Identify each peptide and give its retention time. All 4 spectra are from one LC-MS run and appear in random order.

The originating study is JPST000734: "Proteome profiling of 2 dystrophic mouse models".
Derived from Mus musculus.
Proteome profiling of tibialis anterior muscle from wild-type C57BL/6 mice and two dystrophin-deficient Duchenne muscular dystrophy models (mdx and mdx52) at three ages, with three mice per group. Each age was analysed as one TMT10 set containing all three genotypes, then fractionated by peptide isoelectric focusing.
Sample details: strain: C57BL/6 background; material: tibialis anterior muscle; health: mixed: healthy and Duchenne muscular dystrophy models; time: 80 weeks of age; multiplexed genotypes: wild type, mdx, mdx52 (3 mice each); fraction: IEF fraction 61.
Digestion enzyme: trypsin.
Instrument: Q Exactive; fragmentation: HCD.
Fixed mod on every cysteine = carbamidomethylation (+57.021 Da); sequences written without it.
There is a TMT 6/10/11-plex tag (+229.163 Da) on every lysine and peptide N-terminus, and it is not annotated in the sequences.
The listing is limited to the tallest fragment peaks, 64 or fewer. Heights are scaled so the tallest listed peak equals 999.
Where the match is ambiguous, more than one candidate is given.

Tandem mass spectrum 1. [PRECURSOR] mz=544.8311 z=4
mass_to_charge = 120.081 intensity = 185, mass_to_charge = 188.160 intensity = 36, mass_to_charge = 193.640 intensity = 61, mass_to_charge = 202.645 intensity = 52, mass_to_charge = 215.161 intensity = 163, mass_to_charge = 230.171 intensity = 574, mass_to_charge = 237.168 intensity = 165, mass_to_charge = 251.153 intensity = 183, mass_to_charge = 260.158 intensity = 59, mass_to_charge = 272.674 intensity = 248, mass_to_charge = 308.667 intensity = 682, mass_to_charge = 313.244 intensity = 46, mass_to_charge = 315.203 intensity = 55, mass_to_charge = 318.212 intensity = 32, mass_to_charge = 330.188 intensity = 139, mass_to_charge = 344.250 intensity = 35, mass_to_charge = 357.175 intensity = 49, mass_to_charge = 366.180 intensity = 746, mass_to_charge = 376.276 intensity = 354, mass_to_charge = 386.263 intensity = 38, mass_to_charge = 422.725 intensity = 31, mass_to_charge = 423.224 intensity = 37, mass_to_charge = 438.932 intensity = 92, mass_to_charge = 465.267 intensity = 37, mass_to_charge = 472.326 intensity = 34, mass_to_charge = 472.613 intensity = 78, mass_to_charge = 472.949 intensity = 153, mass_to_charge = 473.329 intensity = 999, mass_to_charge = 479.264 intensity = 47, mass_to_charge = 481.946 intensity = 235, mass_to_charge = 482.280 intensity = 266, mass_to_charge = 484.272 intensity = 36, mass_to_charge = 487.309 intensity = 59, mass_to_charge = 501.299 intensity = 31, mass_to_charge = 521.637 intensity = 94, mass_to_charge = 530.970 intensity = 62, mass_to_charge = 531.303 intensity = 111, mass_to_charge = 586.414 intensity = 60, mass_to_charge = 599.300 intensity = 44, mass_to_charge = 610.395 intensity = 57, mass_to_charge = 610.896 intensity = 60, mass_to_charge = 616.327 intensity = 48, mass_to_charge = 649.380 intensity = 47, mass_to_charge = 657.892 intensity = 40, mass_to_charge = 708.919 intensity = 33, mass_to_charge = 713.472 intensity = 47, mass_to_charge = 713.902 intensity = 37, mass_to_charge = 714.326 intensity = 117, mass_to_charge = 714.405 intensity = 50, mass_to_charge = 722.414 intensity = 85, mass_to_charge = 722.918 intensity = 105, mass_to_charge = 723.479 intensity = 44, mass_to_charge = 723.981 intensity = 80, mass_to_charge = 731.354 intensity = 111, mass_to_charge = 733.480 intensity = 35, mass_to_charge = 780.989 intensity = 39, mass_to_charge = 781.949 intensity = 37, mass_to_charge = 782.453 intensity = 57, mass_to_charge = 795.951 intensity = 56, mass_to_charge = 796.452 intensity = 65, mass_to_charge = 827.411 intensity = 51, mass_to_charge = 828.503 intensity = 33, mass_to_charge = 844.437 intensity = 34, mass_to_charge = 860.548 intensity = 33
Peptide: RDDDIIKEFLPK (confident)
Assignments: y2 (473.329), b4 2+ (366.180), b3 2+ (308.667), tag ion (230.171), y1 (376.276), b8 3+ M+1 (482.280), b8 3+ (481.946), immonium F (120.081), b2 2+ (251.153), y2 2+ (237.168), b4-NH3 (714.326), b9 3+ M+1 (531.303), b4 (731.354), b8 2+ M+1 (722.918), b7 3+ (438.932), b8 2+ (722.414), b9 2+ M+1 (796.452), b9 3+ (530.970), b1 2+ (193.640), y6 2+ M+1 (610.896), y3 (586.414), int(KE) (487.309), y6 2+ (610.395), b9 2+ (795.951), b5-NH3 (827.411), b8-NH3 2+ M+1 (714.405), b4-H2O 2+ (357.175), b3 (616.327), b6 2+ (479.264), b7-NH3 2+ (649.380), int(IIKE) (713.472), y8 2+ (723.479), b3-NH3 (599.300), b7 2+ (657.892), y9 2+ (780.989), b8-NH3 2+ (713.902), b2-NH3 (484.272), y4 (733.480), b5 (844.437), b5 2+ (422.725), b2 (501.299)
RT: 49.2 min

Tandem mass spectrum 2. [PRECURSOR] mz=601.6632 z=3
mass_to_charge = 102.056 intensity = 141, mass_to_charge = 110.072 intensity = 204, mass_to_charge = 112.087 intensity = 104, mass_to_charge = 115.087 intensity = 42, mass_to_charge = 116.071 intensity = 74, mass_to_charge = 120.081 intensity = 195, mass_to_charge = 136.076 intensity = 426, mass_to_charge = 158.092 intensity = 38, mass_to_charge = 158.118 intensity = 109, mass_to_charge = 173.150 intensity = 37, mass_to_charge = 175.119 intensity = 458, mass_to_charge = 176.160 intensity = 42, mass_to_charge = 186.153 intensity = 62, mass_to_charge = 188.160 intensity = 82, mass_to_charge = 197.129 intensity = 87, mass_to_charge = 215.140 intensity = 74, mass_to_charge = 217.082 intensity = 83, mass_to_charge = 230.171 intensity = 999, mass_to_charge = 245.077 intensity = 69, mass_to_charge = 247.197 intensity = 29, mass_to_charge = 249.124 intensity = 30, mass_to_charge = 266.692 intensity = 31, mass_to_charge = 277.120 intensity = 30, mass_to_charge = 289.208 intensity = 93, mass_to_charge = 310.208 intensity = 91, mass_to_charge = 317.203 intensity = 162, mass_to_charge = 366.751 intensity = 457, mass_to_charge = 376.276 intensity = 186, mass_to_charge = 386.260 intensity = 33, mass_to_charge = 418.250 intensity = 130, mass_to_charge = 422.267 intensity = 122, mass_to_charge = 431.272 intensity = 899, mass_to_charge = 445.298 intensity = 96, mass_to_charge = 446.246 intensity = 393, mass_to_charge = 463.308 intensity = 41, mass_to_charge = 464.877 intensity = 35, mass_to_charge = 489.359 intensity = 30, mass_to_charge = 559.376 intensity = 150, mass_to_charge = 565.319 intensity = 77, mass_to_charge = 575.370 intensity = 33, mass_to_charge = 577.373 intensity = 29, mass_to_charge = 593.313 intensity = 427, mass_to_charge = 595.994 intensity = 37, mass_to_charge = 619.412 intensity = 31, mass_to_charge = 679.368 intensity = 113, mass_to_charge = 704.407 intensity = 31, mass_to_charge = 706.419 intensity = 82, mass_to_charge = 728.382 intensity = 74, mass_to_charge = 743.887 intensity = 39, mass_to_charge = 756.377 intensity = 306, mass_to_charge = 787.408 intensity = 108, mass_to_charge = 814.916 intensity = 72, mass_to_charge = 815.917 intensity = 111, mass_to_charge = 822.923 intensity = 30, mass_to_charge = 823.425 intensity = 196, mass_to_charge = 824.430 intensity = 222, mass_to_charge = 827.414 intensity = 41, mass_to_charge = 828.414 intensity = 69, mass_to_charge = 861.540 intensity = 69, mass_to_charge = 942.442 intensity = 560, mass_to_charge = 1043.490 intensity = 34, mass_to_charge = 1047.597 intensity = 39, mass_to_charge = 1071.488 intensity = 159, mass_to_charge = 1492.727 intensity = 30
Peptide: SEFYADEISKR (confident)
Assignments: tag ion (230.171), y5 2+ (431.272), b6 (942.442), y1 (175.119), y4 2+ (366.751), b3 (593.313), immonium Y (136.076), b2 (446.246), b4 (756.377), immonium F (120.081), b1 (317.203), b7 (1071.488), immonium E (102.056), a2 (418.250), y5-H2O 2+ (422.267), y9 2+ (679.368), immonium R-NH3 (112.087), int(SK) (445.298), a1 (289.208), y3 2+ (310.208), int(DE-CO) (217.082), a3 (565.319), a4 (728.382), y5 (861.540), int(DE) (245.077), b5 (827.414), y10 2+ (743.887), y7 (1047.597), y1-NH3 (158.092), a7 (1043.490), y3 (619.412), y2 2+ (266.692), int(EF-CO) (249.124), int(EF) (277.120)
RT: 34.5 min

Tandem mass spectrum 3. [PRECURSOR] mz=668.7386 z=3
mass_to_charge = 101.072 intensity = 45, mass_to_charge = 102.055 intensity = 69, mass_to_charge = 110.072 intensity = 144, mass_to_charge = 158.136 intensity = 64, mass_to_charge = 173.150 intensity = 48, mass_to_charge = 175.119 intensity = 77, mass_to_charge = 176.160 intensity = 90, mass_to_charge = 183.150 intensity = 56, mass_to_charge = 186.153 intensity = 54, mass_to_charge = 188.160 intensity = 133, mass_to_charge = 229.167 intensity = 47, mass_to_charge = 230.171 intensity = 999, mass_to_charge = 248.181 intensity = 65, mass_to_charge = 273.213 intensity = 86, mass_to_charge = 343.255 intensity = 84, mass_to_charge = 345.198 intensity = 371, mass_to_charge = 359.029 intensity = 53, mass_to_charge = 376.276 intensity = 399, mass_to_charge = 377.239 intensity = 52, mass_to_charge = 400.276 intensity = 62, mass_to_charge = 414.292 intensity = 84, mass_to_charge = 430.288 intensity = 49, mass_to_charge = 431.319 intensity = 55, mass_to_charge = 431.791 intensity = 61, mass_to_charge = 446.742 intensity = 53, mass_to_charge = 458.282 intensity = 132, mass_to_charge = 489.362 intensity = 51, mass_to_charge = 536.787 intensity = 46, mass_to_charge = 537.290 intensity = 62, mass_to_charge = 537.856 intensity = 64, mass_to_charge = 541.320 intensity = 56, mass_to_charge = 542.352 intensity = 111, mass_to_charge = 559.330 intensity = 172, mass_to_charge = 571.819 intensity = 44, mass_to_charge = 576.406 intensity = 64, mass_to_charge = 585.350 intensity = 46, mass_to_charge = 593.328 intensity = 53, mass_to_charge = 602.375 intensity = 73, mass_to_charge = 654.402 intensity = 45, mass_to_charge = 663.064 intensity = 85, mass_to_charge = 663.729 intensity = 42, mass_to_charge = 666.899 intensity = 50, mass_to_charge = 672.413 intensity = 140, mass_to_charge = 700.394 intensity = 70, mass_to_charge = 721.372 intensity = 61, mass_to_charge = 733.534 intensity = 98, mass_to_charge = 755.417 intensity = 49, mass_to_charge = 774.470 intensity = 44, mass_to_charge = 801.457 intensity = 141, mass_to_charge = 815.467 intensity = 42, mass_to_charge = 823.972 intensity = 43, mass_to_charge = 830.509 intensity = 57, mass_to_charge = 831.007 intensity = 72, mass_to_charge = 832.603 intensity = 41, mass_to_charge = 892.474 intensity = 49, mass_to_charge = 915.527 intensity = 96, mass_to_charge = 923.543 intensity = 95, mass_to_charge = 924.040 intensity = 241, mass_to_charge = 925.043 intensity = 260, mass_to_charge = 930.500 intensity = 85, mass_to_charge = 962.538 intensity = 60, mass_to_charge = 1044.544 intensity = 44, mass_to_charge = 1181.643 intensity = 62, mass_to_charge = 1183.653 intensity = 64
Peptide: DLTLEENQVKK (confident)
Assignments: tag ion (230.171), y1 (376.276), b1 (345.198), b3 (559.330), b5 (801.457), b4 (672.413), b2 (458.282), y2 (733.534), prec-NH3 3+ (663.064), b6 (930.500), y6 2+ (602.375), y10 2+ M+1 (831.007), immonium E (102.055), y5 2+ (537.856), y10 2+ (830.509), b3-H2O (541.320), y7 2+ (666.899), a2 (430.288), b4-H2O (654.402), immonium Q (101.072), b7 (1044.544), y3 (832.603)
RT: 35.7 min

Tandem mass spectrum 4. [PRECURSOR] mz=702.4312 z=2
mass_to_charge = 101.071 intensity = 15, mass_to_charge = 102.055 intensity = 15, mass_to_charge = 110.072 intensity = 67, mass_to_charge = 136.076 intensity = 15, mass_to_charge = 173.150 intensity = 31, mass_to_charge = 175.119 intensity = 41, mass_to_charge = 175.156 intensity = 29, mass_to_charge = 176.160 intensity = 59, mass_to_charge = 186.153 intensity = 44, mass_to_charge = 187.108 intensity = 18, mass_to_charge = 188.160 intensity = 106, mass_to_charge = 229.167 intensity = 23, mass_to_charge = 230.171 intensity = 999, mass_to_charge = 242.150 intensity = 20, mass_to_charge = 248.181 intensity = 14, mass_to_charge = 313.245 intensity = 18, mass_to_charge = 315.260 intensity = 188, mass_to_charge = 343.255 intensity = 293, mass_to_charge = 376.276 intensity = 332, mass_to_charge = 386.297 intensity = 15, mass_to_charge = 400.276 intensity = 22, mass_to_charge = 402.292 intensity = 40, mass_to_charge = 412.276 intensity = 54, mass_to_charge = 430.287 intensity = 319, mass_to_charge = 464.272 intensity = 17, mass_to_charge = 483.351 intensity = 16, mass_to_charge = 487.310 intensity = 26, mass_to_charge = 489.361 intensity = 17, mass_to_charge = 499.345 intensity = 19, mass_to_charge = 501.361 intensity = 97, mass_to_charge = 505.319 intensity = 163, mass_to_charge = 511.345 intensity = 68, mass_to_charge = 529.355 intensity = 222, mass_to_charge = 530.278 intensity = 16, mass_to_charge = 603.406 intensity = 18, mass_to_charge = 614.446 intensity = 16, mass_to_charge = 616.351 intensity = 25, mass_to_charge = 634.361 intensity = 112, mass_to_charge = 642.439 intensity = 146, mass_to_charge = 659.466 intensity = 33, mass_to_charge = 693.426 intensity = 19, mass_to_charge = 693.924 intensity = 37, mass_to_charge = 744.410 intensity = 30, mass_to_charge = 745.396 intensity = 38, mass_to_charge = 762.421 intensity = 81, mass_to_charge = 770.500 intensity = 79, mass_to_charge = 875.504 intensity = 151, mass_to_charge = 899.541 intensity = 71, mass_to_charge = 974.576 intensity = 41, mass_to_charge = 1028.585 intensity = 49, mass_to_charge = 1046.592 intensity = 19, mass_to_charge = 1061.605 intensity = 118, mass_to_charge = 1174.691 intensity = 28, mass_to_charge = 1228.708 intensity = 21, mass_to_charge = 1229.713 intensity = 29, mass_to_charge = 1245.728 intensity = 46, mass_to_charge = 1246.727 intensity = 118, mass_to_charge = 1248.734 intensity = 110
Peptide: LSVLQEEK (probable) or ISVLQEEK (unlikely)
Assignments under the best match: tag ion (230.171), y1 (376.276), b2 (430.287), b1 (343.255), b3 (529.355), a1 (315.260), y2 (505.319), y5 (875.504), b4 (642.439), y7 (1061.605), y3 (634.361), a3 (501.361), y4 (762.421), b5 (770.500), b6 (899.541), b3-H2O (511.345), b2-H2O (412.276), b7 (1028.585), y6 (974.576), a2 (402.292), y4-NH3 (745.396), prec-NH3 2+ (693.924), y4-H2O (744.410), y2-H2O (487.310), y3-H2O (616.351), int(LQ) (242.150), prec-H2O 2+ (693.426), int(SV) (187.108), a4 (614.446), immonium Q (101.071), immonium E (102.055)
RT: 42.3 min